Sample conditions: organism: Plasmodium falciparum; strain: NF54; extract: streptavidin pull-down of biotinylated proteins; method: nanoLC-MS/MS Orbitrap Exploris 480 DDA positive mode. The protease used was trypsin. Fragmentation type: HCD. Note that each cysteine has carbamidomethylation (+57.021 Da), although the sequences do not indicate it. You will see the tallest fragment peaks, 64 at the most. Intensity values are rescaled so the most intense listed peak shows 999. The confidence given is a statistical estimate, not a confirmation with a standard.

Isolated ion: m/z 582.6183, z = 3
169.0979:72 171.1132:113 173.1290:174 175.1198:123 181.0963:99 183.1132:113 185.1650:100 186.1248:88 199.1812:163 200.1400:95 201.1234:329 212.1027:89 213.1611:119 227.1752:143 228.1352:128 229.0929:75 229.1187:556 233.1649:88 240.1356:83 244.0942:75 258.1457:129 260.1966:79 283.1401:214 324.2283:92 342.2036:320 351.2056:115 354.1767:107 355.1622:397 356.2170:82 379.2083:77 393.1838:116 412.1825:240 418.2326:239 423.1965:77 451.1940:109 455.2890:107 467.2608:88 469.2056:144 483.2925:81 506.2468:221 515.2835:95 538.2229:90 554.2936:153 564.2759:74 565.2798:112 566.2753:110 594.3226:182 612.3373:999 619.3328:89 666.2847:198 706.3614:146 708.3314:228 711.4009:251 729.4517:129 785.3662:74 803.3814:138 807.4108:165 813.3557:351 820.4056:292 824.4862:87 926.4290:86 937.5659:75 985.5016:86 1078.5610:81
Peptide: N[Deamidated]GLHDQFLNSITEEK
Match probability: 0.95
Explained intensity: 19%
Bonds covered: 8 of 14
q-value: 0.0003
Measured neutral mass: 1744.833 Da
Order not shown by the fragments: N1-H4, T12-K15
Assignments:
212.1027  b4++
258.1457  a3
423.1965  b4
506.2468  y4
538.2229  b5
619.3328  y5
666.2847  b6
706.3614  y6
803.3814  y7-NH3
813.3557  b7
820.4056  y7
926.4290  b8